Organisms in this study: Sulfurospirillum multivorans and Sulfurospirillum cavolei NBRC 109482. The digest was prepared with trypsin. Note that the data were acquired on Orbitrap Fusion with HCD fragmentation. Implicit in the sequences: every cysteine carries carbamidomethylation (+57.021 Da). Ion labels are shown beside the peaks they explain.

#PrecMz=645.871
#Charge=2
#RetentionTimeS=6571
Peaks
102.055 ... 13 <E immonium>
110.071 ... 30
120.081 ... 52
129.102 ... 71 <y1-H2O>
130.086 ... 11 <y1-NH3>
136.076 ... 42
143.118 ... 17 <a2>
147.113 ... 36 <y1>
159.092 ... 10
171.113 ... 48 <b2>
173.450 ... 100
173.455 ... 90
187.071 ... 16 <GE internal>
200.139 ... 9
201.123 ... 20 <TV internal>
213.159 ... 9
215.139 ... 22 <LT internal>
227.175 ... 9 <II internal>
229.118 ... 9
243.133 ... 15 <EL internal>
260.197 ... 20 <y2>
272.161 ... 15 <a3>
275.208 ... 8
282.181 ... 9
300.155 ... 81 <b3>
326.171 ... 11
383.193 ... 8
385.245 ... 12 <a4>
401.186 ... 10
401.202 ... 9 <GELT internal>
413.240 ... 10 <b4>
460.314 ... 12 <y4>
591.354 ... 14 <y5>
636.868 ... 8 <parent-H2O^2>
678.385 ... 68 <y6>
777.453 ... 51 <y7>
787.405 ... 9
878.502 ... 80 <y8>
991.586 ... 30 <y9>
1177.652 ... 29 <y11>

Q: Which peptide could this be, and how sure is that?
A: LGELTVSMSIIK
ID confidence: 99%

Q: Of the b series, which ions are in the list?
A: b2, b3 and b4.